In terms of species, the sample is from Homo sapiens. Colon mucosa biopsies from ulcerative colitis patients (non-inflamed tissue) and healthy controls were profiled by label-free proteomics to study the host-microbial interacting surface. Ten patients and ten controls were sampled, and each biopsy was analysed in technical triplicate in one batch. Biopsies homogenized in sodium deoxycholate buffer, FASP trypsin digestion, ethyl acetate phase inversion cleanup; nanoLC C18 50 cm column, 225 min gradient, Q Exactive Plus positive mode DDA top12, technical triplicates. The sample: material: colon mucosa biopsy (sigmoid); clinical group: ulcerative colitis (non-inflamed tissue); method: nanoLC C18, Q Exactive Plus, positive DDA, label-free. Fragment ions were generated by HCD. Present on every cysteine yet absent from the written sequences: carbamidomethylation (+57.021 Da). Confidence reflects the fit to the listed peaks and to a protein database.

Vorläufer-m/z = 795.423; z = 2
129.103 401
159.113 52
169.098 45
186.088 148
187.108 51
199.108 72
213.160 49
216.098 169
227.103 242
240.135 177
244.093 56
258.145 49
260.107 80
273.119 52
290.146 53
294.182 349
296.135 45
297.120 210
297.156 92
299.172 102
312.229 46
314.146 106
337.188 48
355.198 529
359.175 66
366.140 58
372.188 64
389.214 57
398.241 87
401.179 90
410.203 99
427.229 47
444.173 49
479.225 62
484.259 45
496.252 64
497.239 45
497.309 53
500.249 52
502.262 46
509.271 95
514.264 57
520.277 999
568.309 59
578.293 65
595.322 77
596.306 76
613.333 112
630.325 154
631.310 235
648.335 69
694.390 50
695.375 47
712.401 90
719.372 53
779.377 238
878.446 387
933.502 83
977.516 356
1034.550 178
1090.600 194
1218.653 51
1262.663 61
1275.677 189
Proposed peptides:
1. VSQGQLVVMQPEKF [99%]
Modified residues: none | Chemical formula: C71H116N18O21S | Explained intensity: 76% | Bond coverage: 10 of 13 | Neutral mass: 1588.831 Da | Order not fixed by the main ion series: V1-S2, P11-E12, K13-F14
Ions assigned:
129.103 401 <?>
159.113 52 <a2>
169.098 45 <b2-H2O>
186.088 148 <internal QG>
187.108 51 <b2>
199.108 72 <internal PE-CO>
213.160 49 <internal LV>
216.098 169 <internal SQ>
227.103 242 <internal PE>
240.135 177 <internal EK-H2O>
244.093 56 <?>
258.145 49 <internal EK>
260.107 80 <internal MQ>
273.119 52 <internal SQG>
290.146 53 <?>
294.182 349 <y2>
296.135 45 <?>
297.120 210 <?>
297.156 92 <b3-H2O>
299.172 102 <internal GQL>
312.229 46 <internal LVV>
314.146 106 <internal QGQ>
337.188 48 <internal PEK-H2O>
355.198 529 <internal PEK>
359.175 66 <internal VMQ>
366.140 58 <?>
372.188 64 <b4>
389.214 57 <?>
398.241 87 <internal GQLV>
401.179 90 <internal SQGQ>
410.203 99 <?>
427.229 47 <internal QGQL>
444.173 49 <?>
479.225 62 <?>
484.259 45 <?>
496.252 64 <?>
497.239 45 <?>
497.309 53 <?>
500.249 52 <b5>
502.262 46 <y4-H2O>
509.271 95 <?>
514.264 57 <?>
520.277 999 <y4>
568.309 59 <?>
578.293 65 <?>
595.322 77 <b6-H2O>
596.306 76 <b6-NH3>
613.333 112 <b6>
630.325 154 <y5-H2O>
631.310 235 <y5-NH3>
648.335 69 <y5>
694.390 50 <b7-H2O>
695.375 47 <b7-NH3>
712.401 90 <b7>
719.372 53 <?>
779.377 238 <y6>
878.446 387 <y7>
933.502 83 <?>
977.516 356 <y8>
1034.550 178 <?>
1090.600 194 <y9>
1218.653 51 <y10>
1262.663 61 <?>
1275.677 189 <y11>